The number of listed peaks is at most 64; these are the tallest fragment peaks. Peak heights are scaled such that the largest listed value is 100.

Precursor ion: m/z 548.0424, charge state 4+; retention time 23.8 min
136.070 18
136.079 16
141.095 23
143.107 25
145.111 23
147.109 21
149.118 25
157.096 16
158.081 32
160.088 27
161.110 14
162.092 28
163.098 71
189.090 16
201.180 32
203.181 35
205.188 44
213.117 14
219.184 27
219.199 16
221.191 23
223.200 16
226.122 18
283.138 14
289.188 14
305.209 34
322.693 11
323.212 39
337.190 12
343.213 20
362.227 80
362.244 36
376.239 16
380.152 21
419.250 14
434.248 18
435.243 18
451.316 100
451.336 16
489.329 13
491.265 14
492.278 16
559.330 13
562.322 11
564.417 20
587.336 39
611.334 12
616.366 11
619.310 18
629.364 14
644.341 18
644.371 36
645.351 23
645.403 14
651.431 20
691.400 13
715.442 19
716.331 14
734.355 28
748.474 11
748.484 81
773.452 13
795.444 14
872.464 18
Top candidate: (itraq8)-GPQGVEDGDGPQPSLK(itraq8), probability 90%
PTMs: an iTRAQ 8-plex tag on the N-terminus and an iTRAQ 8-plex tag on K16 | Intensity explained: 28% | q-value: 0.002 | Protein match: Cobalamin adenosyltransferase-like domain-containing protein (MMAB, A0ABI8AGD9) | Precursor neutral mass: 2188.140 Da | Order taken from the database: P2-Q3, V5-E6, D7-Q12, S14-L15
Matched peaks:
mz,ion
451.316,y1
748.484,y4
362.227,b1
587.336,b3
644.371,b4
305.209,whole tag
651.431,y3
872.464,b6
283.138,internal PQG
616.366,a4

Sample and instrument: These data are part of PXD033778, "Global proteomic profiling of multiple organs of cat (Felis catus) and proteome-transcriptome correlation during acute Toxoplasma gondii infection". Source organism: Felis catus. Conditions of this sample: time: 7 days post-infection. Digestion of the proteins employed trypsin. Analysis was carried out on TripleTOF 5600.